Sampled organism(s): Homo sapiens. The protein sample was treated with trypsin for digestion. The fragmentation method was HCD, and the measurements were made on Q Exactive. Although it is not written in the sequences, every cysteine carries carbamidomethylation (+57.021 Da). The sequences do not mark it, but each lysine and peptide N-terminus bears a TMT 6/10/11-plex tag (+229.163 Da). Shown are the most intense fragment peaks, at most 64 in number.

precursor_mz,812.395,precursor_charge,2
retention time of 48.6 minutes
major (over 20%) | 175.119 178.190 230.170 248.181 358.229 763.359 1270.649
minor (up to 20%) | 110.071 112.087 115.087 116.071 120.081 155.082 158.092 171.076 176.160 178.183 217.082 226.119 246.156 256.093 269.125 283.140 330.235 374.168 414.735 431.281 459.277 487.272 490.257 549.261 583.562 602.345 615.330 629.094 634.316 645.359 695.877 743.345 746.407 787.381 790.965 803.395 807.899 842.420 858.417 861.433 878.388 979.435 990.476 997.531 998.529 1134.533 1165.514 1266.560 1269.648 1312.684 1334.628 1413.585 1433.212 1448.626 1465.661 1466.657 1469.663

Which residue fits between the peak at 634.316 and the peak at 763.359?
With a residue mass of 129.043, glutamate (E) matches the gap of 129.043.

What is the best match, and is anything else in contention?
QTWTDEGSVSER
Confidence: 0.99
Other contenders: nothing close

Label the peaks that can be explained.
{"175.119": "y1", "634.316": "y6", "763.359": "y7", "878.388": "y8", "979.435": "y9", "1165.514": "y10", "1266.560": "y11", "358.229": "b1", "459.277": "b2", "645.359": "b3", "746.407": "b4", "861.433": "b5", "990.476": "b6", "1134.533": "b8", "158.092": "y1-NH3", "374.168": "y3-NH3", "330.235": "a1", "431.281": "a2", "803.395": "parent-H2O++", "112.087": "imm R-NH3", "230.170": "tag ion"}
Probable co-eluting peptide: EQAGGDATENFEDVGHSTDAR, charge 3, m/z 812.37; its peaks: y2 246.156, b2 487.272, y5 549.261, b4 615.330, y7 743.345, b6 787.381, b7 858.417